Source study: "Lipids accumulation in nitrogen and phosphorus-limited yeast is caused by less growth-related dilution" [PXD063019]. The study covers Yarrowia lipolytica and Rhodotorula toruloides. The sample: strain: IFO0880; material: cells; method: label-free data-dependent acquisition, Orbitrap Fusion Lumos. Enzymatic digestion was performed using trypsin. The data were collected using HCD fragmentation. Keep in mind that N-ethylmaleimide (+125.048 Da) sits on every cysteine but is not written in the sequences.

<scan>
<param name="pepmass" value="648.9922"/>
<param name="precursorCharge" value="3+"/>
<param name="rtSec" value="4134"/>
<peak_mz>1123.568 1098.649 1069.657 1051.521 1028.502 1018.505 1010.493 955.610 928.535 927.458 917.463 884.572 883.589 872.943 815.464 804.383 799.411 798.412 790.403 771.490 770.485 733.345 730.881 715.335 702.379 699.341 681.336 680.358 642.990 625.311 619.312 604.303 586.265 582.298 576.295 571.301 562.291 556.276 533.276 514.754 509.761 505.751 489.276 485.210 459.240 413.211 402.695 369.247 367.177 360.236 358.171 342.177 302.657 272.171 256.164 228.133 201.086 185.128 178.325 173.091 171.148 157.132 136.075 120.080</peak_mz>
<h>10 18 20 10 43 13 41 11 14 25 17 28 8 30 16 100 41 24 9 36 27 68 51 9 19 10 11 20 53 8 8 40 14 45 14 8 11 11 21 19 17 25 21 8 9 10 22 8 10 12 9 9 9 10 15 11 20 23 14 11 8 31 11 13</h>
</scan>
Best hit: AEFHTLVETLAEDEGRK
Est. probability: 99%
Alternative assignments: nothing close
Formula: C84H133N23O30
Monoisotopic mass: 1943.9589 Da
Precursor error: -2.1 ppm
Matched intensity: 75%
Backbone bonds with an ion: 14 of 16
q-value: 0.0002
Cleavage: one end was not made by the enzyme
Residues whose order the peaks leave open: G15-K17
Peak labels: 120.08: immonium F | 157.13: LA-CO internal | 173.09: a2 | 185.13: LA internal | 201.09: b2 | 302.66: y5 2+ | 358.17: y6-H2O 2+ | 360.24: y3 | 367.18: y6 2+ | 402.70: y7 2+ | 459.24: y8 2+ | 485.21: b4 | 489.28: y4 | 505.75: b9-H2O 2+ | 509.76: y9 2+ | 514.75: b9 2+ | 533.28: y14 3+ | 562.29: b10-H2O 2+ | 571.30: b10 2+ | 582.30: y15 3+ | 586.27: b5 | 604.30: y5 | 625.31: y16 3+ | 642.99: p-H2O 3+ | 680.36: y12 2+ | 681.34: b6-H2O | 699.34: b6 | 715.34: y6-H2O | 730.88: y13 2+ | 733.35: y6 | 790.40: y14-H2O 2+ | 798.41: b7 | 799.41: y14 2+ | 804.38: y7 | 872.94: y15 2+ | 917.46: y8 | 927.46: b8 | 1010.49: b9-H2O | 1018.51: y9 | 1028.50: b9 | 1123.57: b10-H2O